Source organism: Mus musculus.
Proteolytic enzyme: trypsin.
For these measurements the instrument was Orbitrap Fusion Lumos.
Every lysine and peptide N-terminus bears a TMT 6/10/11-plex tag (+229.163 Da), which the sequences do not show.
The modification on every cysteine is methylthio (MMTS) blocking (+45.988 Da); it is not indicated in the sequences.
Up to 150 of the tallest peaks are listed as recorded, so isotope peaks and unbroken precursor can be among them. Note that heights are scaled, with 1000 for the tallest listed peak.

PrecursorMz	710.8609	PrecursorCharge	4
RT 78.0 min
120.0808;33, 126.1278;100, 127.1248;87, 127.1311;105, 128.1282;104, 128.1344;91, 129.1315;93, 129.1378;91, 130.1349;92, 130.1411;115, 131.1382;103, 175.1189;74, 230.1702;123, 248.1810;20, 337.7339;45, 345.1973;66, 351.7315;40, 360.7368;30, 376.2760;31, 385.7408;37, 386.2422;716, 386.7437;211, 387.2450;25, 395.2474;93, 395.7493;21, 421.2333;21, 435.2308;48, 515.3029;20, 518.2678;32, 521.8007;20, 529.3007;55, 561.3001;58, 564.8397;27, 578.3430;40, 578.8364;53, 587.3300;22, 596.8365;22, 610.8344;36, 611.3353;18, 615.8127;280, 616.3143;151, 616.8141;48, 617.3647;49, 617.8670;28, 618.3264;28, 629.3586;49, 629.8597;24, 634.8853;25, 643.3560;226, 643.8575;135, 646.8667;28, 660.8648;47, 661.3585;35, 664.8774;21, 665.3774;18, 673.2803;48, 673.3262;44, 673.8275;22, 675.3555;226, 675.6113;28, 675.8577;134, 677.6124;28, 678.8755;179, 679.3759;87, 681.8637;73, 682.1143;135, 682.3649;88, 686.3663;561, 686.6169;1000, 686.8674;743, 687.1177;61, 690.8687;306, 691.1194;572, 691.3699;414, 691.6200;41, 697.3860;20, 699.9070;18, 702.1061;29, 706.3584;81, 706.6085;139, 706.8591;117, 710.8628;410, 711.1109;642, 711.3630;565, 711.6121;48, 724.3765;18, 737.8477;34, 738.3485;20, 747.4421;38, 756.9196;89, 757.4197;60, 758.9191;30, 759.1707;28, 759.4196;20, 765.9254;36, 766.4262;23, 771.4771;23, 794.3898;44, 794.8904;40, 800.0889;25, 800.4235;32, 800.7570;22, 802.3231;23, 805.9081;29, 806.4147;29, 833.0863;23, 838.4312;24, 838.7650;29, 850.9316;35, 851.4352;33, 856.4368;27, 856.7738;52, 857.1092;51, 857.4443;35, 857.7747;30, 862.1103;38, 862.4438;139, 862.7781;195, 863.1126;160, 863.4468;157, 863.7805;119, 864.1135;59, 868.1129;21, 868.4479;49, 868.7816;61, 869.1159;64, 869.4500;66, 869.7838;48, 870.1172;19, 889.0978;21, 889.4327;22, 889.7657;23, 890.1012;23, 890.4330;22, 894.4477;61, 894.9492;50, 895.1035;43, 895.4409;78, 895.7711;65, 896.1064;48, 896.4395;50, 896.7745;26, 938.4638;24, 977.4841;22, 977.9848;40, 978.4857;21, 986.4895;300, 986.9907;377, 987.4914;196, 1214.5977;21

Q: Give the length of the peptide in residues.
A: The peptide is 18 residues long.

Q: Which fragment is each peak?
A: 120.08 is imm. F | 126.13 is reporter | 127.12 is reporter | 127.13 is reporter | 128.13 is reporter | 128.13 is reporter | 129.13 is reporter | 129.14 is reporter | 130.13 is reporter | 130.14 is reporter | 131.14 is reporter | 175.12 is y1 | 230.17 is intact tag | 345.20 is b1 | 351.73 is b2^2 | 386.24 is b3-H3PO4^2 | 386.74 is b3-H3PO4^2 isotope | 387.25 is b3-H3PO4^2 2nd isotope | 435.23 is b3^2 | 518.27 is b5-H2O^2 | 521.80 is b6-H3PO4^2 | 578.34 is b7-H3PO4^2 | 615.81 is y8^2 | 616.31 is y8^2 isotope | 616.81 is y8^2 2nd isotope | 618.33 is b7-H2O^2 | 634.89 is b8-H3PO4^2 | 673.28 is y5 | 673.33 is y9^2 | 673.83 is y9^2 isotope | 675.36 is b8-NH3^2 | 675.86 is b8-NH3^2 isotope | 686.37 is precursor-H3PO4^4 | 686.62 is precursor-H3PO4^4 isotope | 686.87 is precursor-H3PO4^4 2nd isotope | 687.12 is precursor-H3PO4^4 3rd isotope | 706.36 is precursor-H2O^4 | 706.61 is precursor-NH3^4 | 706.86 is precursor-NH3^4 isotope | 710.86 is precursor^4 | 711.11 is precursor^4 isotope | 711.36 is precursor^4 2nd isotope | 711.61 is precursor^4 3rd isotope | 737.85 is y10^2 | 738.35 is y10^2 isotope | 756.92 is b10-H3PO4^2 | 757.42 is b10-H3PO4^2 isotope | 771.48 is b3-H3PO4 | 794.39 is y11^2 | 794.89 is y11^2 isotope | 802.32 is y6 | 805.91 is b10^2 | 806.41 is b10^2 isotope | 850.93 is y12^2 | 851.44 is y12^2 isotope | 894.45 is y13^2 | 894.95 is y13^2 isotope | 977.48 is y15-H2O^2 | 977.98 is y15-NH3^2 | 978.49 is y15-NH3^2 isotope | 986.49 is y15^2 | 986.99 is y15^2 isotope | 987.49 is y15^2 2nd isotope

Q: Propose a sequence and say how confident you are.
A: DKS[Phospho]PSSLLEDAKETCFTR - 98%

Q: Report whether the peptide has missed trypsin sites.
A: 2, after K2 and K12.